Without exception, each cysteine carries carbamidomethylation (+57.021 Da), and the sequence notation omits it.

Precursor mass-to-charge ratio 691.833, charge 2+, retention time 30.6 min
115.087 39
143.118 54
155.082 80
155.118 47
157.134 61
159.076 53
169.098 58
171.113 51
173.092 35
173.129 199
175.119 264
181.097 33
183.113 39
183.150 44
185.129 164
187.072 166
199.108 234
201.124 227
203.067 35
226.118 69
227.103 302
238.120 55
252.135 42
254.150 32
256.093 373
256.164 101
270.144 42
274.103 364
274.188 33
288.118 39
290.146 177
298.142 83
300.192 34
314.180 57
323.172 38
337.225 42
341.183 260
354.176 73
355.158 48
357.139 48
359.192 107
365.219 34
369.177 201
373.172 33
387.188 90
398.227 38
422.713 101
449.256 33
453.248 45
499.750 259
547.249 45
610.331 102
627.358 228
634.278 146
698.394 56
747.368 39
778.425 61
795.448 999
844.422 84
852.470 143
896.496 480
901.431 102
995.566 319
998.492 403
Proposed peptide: GTPEPGPLSAADDR
Confidence: very high, 99%
Close rivals: none
Modifications: none | Explained intensity: 22% | Backbone bonds with an ion: 9 of 13 | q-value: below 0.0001 | Taxon: Felis catus
Annotation:
115.087 39 ?
143.118 54 ?
155.082 80 ?
155.118 47 ?
157.134 61 ?
159.076 53 b2+
169.098 58 ?
171.113 51 ?
173.092 35 ?
173.129 199 ?
175.119 264 y1+
181.097 33 ?
183.113 39 ?
183.150 44 ?
185.129 164 ?
187.072 166 ?
199.108 234 ?
201.124 227 ?
203.067 35 ?
226.118 69 ?
227.103 302 ?
238.120 55 b3-H2O+
252.135 42 internal PGP
254.150 32 ?
256.093 373 ?
256.164 101 ?
270.144 42 ?
274.103 364 ?
274.188 33 ?
288.118 39 ?
290.146 177 y2+
298.142 83 ?
300.192 34 ?
314.180 57 ?
323.172 38 ?
337.225 42 ?
341.183 260 ?
354.176 73 ?
355.158 48 ?
357.139 48 ?
359.192 107 ?
365.219 34 internal PGPL
369.177 201 ?
373.172 33 ?
387.188 90 ?
398.227 38 ?
422.713 101 y8++
449.256 33 ?
453.248 45 ?
499.750 259 y10++
547.249 45 y5+
610.331 102 ?
627.358 228 ?
634.278 146 y6+
698.394 56 ?
747.368 39 y7+
778.425 61 ?
795.448 999 ?
844.422 84 y8+
852.470 143 ?
896.496 480 ?
901.431 102 y9+
995.566 319 ?
998.492 403 y10+
Another precursor seems to contribute: ADSIVTPAPQQVR/2 at m/z 691.38, with 187.07 b2+, 274.10 b3+, 274.19 y2+, 387.19 b4+, 627.36 y5+, 698.39 y6+, 795.45 y7+, 896.50 y8+, 995.57 y9+

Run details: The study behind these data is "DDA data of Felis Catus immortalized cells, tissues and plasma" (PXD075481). Organism of origin: Felis catus. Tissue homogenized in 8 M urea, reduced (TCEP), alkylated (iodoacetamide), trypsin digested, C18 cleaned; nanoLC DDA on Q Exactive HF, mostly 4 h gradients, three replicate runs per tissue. Conditions of this sample: material: brain tissue; health: healthy. Proteins were digested with trypsin. Instrument: Q Exactive HF, HCD.